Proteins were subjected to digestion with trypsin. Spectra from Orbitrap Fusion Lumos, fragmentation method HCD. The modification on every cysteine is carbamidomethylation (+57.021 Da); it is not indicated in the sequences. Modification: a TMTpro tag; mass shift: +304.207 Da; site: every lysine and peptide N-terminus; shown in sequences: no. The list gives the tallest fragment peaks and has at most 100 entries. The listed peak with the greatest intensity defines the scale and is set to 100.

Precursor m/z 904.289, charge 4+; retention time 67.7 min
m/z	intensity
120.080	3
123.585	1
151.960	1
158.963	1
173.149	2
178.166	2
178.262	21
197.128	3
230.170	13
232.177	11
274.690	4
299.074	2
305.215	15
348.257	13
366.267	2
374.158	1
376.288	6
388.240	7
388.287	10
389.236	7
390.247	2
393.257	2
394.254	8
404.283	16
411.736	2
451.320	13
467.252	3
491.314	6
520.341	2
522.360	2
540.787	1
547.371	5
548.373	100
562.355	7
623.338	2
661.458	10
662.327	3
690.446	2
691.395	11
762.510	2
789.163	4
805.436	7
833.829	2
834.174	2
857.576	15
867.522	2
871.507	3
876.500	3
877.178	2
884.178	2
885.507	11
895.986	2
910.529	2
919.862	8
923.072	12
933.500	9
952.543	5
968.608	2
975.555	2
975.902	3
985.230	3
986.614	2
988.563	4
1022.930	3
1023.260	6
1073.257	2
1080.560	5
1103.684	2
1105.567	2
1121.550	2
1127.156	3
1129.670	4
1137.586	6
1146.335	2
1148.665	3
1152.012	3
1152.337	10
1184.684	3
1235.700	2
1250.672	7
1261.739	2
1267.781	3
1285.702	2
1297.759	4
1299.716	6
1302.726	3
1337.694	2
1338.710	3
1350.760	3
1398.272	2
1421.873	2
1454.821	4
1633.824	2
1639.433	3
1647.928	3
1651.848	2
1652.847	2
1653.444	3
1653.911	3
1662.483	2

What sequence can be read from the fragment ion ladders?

The precursor at m/z 904.289, charge 4+, has a neutral mass of 3613.127 Da.

The y ladder begins at 19.018 (water plus a proton) and is read from the C-terminus:
y1 451.320: +432.302 = K(+304.21)
y2 548.373: +97.053 = P
y3 661.458: +113.085 = L/I
y5 857.576: +196.118 = maybe P + V; order not shown
y6 986.614: +129.038 = E
Intact peptide (MH+) less the final y ion: 2627.52 = an unassigned stretch

b ions, from the N-terminus, starting at a proton (1.007):
b1 404.283: +403.276 = V with the terminal +304.21
b2 491.314: +87.031 = S
b3 562.355: +71.041 = A
b4 691.395: +129.040 = E
b5 805.436: +114.041 = N
b6 933.500: +128.064 = Q
b7 1080.560: +147.060 = F
b8 1137.586: +57.026 = G
b9 1250.672: +113.086 = L/I
b10 1337.694: +87.022 = S

b 1337.694 plus y 986.614 differs from the neutral mass plus two protons by 1290.83 = an unassigned stretch

Sequence with mass gaps: VSAENQFGLS[1290.83 Da]E[196.118 Da]LPK. Any L could be I.

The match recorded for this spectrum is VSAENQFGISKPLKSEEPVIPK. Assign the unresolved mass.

1290.83: K(tmtpro)PLK(tmtpro)SE, 1290.816 by calculation
196.118: PV, 196.121 by calculation
The whole peptide comes to 3613.124 Da, against 3613.127 measured.

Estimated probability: 0.99
What each peak is: 120.080 is imm. F; 197.128 is int. PV; 274.690 is y2++; 305.215 is intact tag; 376.288 is a1; 404.283 is b1; 451.320 is y1; 491.314 is b2; 520.341 is int. SK; 548.373 is y2; 562.355 is b3; 661.458 is y3; 690.446 is int. GISK; 691.395 is b4; 805.436 is b5; 833.829 is b15+++; 857.576 is y5; 876.500 is b11-H2O++; 885.507 is b11++; 919.862 is b17+++; 923.072 is y11++; 933.500 is b6; 968.608 is y6-H2O; 985.230 is b19+++; 986.614 is y6; 988.563 is int. PLKSEE; 1022.930 is b20+++; 1023.260 is b20+++ iso1; 1080.560 is b7; 1137.586 is b8; 1184.684 is y8-H2O; 1250.672 is b9; 1267.781 is y15++; 1337.694 is b10